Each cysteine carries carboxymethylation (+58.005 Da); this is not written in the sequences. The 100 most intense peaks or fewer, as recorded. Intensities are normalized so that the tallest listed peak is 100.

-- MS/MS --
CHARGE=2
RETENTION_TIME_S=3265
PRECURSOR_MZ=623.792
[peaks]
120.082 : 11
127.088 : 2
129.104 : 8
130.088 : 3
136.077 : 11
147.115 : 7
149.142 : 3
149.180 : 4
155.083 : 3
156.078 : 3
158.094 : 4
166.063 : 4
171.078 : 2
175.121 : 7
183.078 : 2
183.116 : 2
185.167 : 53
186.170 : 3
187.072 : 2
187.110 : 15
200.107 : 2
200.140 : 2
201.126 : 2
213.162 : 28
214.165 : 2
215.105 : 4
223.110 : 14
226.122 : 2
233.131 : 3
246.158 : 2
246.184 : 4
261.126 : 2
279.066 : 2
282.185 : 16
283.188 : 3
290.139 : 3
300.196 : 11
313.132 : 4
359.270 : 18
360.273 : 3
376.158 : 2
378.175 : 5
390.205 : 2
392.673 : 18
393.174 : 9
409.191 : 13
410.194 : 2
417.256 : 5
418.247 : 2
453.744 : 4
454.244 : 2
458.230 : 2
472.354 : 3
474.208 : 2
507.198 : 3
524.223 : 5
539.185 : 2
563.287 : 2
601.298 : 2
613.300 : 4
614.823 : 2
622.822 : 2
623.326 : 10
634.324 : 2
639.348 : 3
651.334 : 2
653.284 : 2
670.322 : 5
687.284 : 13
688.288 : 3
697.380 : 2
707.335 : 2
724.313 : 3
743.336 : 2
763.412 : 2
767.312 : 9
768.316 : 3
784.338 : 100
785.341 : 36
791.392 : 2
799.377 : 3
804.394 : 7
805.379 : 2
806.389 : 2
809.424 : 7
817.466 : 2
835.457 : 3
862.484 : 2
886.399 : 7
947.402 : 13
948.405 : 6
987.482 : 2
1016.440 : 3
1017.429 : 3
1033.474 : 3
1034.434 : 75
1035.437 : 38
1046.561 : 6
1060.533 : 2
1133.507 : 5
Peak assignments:
  175.121 y1
  246.158 y2
  409.191 y3
  524.223 y4
  687.284 y5
  784.338 y6
  392.673 y6++
  947.402 y7
  474.208 y7++
  1034.434 y8
  1133.507 y9
  213.162 b2
  300.196 b3
  158.094 y1-NH3
  507.198 y4-NH3
  767.312 y6-NH3
  282.185 b3-H2O
  185.167 a2
  187.110 internal-VS
  233.131 internal-YP-CO
  261.126 internal-YP
  279.066 internal-DM[Dioxidation]
  376.158 internal-PYD
  539.185 internal-PYDM[Dioxidation]
  136.077 imm(Y)
  186.170 a2 isotope
  214.165 b2 isotope
  283.188 b3-H2O isotope
  393.174 y6++ isotope
  410.194 y3 isotope
  688.288 y5 isotope
  768.316 y6-NH3 isotope
  785.341 y6 isotope
  948.405 y7 isotope
  1035.437 y8 isotope
Proposed peptides:
  LVSYPYDM[Dioxidation]AR | very likely, 90%
Formula: C55H83N13O18S; Explained intensity: 68%; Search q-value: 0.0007; Order not shown by the fragments: none

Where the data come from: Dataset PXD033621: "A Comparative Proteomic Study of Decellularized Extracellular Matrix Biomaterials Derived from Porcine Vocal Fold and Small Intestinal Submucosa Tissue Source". Sample source (organism): Sus scrofa. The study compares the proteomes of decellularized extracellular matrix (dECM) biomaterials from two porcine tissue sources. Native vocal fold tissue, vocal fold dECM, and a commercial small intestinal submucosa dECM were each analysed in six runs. Cleaved with trypsin. Note that the instrument was Orbitrap Fusion.